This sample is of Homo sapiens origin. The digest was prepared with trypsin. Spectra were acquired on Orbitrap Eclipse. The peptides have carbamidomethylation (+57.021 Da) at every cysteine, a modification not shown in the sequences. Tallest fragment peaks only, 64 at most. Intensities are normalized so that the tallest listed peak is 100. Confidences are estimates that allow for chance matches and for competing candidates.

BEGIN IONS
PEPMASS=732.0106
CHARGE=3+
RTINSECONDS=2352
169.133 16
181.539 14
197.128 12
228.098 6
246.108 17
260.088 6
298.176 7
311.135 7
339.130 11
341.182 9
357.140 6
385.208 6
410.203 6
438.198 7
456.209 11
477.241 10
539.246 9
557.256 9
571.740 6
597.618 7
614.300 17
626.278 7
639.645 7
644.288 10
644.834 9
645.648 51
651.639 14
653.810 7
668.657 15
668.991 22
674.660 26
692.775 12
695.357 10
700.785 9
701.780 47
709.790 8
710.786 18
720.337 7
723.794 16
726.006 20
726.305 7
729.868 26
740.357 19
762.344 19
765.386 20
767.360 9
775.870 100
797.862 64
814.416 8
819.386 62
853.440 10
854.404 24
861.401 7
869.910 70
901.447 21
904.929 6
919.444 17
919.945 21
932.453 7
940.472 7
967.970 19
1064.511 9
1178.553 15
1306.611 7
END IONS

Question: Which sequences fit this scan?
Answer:
  GDSPVTSPFQNYSSIHSQSR (secure, 99%)

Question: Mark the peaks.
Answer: {"169.13": "internal-PV-28", "197.13": "internal-PV", "260.09": "b3", "298.18": "internal-PVT", "339.13": "b4-18", "357.14": "b4", "385.21": "internal-SPVT", "438.20": "b5-18", "456.21": "b5", "477.24": "y4", "539.25": "b6-18", "557.26": "b6", "614.30": "y5", "626.28": "b7-18", "644.29": "b7", "645.65": "y17^3+", "653.81": "y11^2+", "674.66": "y18^3+", "726.01": "precursor-18^3+", "767.36": "y13-17^2+", "775.87": "y13^2+", "814.42": "y7", "819.39": "y14^2+", "861.40": "y15-17^2+", "869.91": "y15^2+", "901.45": "y8", "919.44": "y16^2+", "919.95": "y16^2+ isotope", "967.97": "y17^2+", "1064.51": "y9", "1178.55": "y10", "1306.61": "y11"}